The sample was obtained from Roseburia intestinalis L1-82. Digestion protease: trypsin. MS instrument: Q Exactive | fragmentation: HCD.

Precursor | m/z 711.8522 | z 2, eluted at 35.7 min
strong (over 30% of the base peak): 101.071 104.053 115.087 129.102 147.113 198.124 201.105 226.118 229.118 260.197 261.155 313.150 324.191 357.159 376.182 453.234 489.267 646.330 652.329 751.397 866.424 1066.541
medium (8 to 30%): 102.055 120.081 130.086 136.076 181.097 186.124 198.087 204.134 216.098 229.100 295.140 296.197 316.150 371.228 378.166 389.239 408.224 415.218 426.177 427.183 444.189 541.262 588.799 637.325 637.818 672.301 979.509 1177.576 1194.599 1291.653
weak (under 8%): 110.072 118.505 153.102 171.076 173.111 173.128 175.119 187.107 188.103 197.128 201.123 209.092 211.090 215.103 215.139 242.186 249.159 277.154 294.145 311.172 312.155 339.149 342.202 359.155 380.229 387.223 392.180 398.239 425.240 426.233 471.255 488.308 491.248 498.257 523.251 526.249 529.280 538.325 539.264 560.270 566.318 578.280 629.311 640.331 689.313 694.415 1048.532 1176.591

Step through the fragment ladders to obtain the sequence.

Taking the precursor at m/z 711.8522 with its charge of 2+, we get a neutral mass of 1421.690 Da.

y ladder, read from the C-terminal end, beginning with water plus a proton (19.018):
y1 147.113: +128.095 = K
y2 204.134: +57.021 = G
y3 261.155: +57.021 = G
y4 376.182: +115.027 = D
y5 489.267: +113.085 = L/I
y6 652.329: +163.062 = Y
y7 751.397: +99.068 = V
y8 866.424: +115.027 = D
y9 979.509: +113.085 = L/I
y10 1066.541: +87.032 = S
y11 1194.599: +128.058 = Q
y12 1291.653: +97.054 = P
From the last y ion up to MH+: 131.04 = M

Start at 1.007 (a proton) and follow the b series from the N-terminus:
b2 229.100: +228.093 = a mass that would fit D + L/I, or E + V, or M + P, or N + N
b3 357.159: +128.059 = Q
b4 444.189: +87.030 = S
b6 672.301: +228.112 = a mass that would fit D + L/I, or E + V, or M + P

The peptide assignment is MPQSIDVYLDGGK, for which the calculated mass is 1421.686 Da. Telling L from I takes more than these masses.

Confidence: 0.99
Fragment matches:
y3: 261.155
int PQ: 226.118
immonium M: 104.053
y10: 1066.541
y12++: 646.330
y8: 866.424
y1-H2O: 129.102
immonium Q: 101.071
y6: 652.329
y4: 376.182
int ID: 229.118
y1: 147.113
y5: 489.267
a2: 201.105
int PQS: 313.150
b3: 357.159
y7: 751.397
int PQ-CO: 198.124
immonium Y: 136.076
y11: 1194.599
y9: 979.509
y11-NH3: 1177.576
y12-NH3++: 637.818
b2: 229.100
y1-NH3: 130.086
y2: 204.134
y11-H2O++: 588.799
int PQS-H2O: 295.140
int PQSID: 541.262
y12: 1291.653
b4: 444.189
int DVY: 378.166
int SID: 316.150
y12-H2O++: 637.325
b4-H2O: 426.177
int QS: 216.098
int SIDV: 415.218
int QS-H2O: 198.087
b6: 672.301
y2-H2O: 186.124
y11-H2O: 1176.591
y2-NH3: 187.107
int PQSI: 426.233
int SI: 201.123
b3-H2O: 339.149
b5-H2O: 539.264
b2-H2O: 211.090
int YLD: 392.180
int IDVY: 491.248
int DV: 215.103
int QS-CO: 188.103
y10-H2O: 1048.532
int SI-CO: 173.128
int YL-CO: 249.159
y5-H2O: 471.255
int PQSIDV: 640.331
y4-NH3: 359.155
int YL: 277.154